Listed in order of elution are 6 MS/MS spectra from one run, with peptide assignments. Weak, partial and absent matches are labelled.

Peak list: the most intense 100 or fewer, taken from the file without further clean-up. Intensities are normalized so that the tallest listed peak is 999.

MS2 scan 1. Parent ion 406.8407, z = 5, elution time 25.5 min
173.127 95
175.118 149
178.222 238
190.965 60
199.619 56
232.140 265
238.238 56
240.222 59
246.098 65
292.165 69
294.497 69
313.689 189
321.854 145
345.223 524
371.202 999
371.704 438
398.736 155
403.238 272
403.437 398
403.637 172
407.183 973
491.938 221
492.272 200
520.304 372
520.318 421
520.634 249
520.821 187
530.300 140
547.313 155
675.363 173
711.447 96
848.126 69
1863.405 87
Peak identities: y1 +R at 175.12; y2 +G at 232.14; y3 +I at 345.22; y7 at 711.45; y10++ +TAR at 520.32; b3 +DRV at 371.20; b5++ +RV at 313.69; b13+++ at 491.94; parent-H2O^5 at 403.24; parent-NH3^5 at 403.44; parent-NH3^5 iso1 at 403.64; b13+++ iso1 at 492.27; y10++ iso1 at 520.82
Possible peptides:
1. DRVRVDIHTARPGIVIGR: fairly high, 90%
Mods: none
Calculated mass: 2029.1657 Da
Bonds covered: 8 of 17
Protein's organism: Mycolicibacterium smegmatis

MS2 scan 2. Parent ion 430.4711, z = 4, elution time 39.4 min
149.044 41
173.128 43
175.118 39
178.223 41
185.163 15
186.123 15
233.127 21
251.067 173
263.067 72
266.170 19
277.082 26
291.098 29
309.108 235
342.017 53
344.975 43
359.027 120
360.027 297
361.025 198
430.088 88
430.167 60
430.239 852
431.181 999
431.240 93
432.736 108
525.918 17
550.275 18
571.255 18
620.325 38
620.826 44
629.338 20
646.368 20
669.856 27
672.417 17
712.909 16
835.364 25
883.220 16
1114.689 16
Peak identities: y1 +R at 175.12; y4++ +RVT at 266.17; y7++ +AFD at 432.74; y10++ +DFL at 620.33; y11++ +V at 669.86; y5-NH3 at 629.34; y10++ iso1 at 620.83
Possible peptides:
1. AGDHVDFLAFDRVTR: fairly high, 90%
Mods: none
Calculated mass: 1717.8536 Da
Bonds covered: 5 of 14
Protein's organism: Mycolicibacterium smegmatis

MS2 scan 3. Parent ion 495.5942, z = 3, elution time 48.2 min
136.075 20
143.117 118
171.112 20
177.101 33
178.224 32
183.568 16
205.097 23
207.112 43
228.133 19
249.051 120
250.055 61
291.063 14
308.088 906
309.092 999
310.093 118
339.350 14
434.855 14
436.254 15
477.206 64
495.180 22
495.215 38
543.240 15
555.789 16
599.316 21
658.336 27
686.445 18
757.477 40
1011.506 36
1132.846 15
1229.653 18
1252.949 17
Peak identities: y4 at 436.25; y5 +Y at 599.32; y8 +FQH at 1011.51; y9++ +V at 555.79; b2 +GI at 171.11; b3 +G at 228.13; a2 at 143.12; Y immonium at 136.08
Possible peptides:
1. GIGFVFQHYAAFK: fairly high, 90%
Mods: none
Calculated mass: 1483.7612 Da
Bonds covered: 6 of 12
Protein's organism: Mycolicibacterium smegmatis

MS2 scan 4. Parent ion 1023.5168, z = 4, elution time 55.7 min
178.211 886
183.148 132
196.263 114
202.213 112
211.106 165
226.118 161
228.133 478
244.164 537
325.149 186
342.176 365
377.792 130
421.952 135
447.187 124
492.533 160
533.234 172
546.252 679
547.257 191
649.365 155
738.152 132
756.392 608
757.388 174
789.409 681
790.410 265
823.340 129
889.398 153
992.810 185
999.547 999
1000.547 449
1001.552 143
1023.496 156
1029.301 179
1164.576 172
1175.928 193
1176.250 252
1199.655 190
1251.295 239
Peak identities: y2 +PK at 244.16; y7 at 789.41; y9 +PL at 999.55; y11 +TV at 1199.66; b2 +LN at 228.13; b3 +N at 342.18; b2-NH3 at 211.11; b3-NH3 at 325.15; internal PQ at 226.12; internal PYGLD at 546.25; internal PYGLD iso1 at 547.26; y7 iso1 at 790.41; y9 iso1 at 1000.55; y9 iso2 at 1001.55
Possible peptides:
1. LNNPQPGTDYDWNRPIKLDEPGINGSTVPLPYGLDPK: low, 60%

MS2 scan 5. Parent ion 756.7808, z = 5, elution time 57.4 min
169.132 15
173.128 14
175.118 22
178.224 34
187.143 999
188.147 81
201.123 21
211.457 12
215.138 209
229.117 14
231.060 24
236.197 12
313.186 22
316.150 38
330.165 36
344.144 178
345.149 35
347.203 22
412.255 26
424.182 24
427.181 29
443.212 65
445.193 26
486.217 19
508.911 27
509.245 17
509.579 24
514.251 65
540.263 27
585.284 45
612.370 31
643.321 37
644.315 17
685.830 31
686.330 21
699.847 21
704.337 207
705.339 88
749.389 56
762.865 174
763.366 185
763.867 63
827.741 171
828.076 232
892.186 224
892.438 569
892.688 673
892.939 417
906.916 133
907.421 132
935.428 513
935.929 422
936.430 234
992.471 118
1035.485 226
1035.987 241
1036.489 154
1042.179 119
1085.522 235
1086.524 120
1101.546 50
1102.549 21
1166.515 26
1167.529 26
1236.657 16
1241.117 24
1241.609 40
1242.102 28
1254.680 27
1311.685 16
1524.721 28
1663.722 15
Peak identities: y1 +R at 175.12; y3 +TA at 347.20; y6 +PME at 704.34; y9 +HLF at 1101.55; y12++ +GPD at 685.83; y14 +PG at 1524.72; y14++ at 762.87; y14+++ at 508.91; y18++ at 906.92; y19++ +G at 935.43; y21++ +SI at 1035.49; y25++ at 1241.12; y25+++ at 827.74; b2 +TI at 215.14; b3 +D at 330.17; b4 +D at 445.19; b4-H2O at 427.18; b5-H2O at 540.26; a2 at 187.14; internal SI-CO at 173.13; internal SI at 201.12; internal ID at 229.12; internal DD at 231.06; internal PSK at 313.19; internal IDD at 344.14; internal PSKV at 412.26; internal PGGPD at 424.18; internal DDLV at 443.21; internal PSKVSI at 612.37; a2 iso1 at 188.15; internal IDD iso1 at 345.15; y14+++ iso1 at 509.25; y14+++ iso2 at 509.58; y12++ iso1 at 686.33; y6 iso1 at 705.34; y14++ iso1 at 763.37; y14++ iso2 at 763.87; y25+++ iso1 at 828.08; y18++ iso1 at 907.42; y19++ iso1 at 935.93; y19++ iso2 at 936.43; y21++ iso1 at 1035.99; y21++ iso2 at 1036.49; y9 iso1 at 1102.55; y25++ iso1 at 1241.61; y25++ iso2 at 1242.10
Possible peptides:
1. TIDDLVAAWKADPSKVSIGGGSSPGGPDHLFPMETAR: fairly high, 90%
Mods: none
Calculated mass: 3778.8625 Da
Bonds covered: 13 of 36

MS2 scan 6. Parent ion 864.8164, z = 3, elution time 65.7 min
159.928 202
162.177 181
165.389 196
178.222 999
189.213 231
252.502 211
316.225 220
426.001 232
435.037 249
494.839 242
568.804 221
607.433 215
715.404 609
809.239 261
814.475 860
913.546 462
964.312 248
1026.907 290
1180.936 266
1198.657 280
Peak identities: y7 at 715.40; y8 +V at 814.48; y9 +V at 913.55; b11 at 1198.66
Possible peptides:
1. KVSPLAVQMIMPNGAAAVVGLELGAR: low, 60%

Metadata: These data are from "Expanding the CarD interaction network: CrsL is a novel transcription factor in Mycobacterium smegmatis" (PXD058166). The sample was sourced from Mycolicibacterium smegmatis. Conditions of this sample: material: cells; genotype: wild type (untagged); time: stationary phase (24 h); medium: Middlebrook 7H9 with 0.2% glycerol and 0.05% Tween 80; extract: anti-FLAG immunoprecipitation eluate. The protein sample was treated with trypsin for digestion. Instrument and fragmentation method: Orbitrap Fusion Lumos, HCD.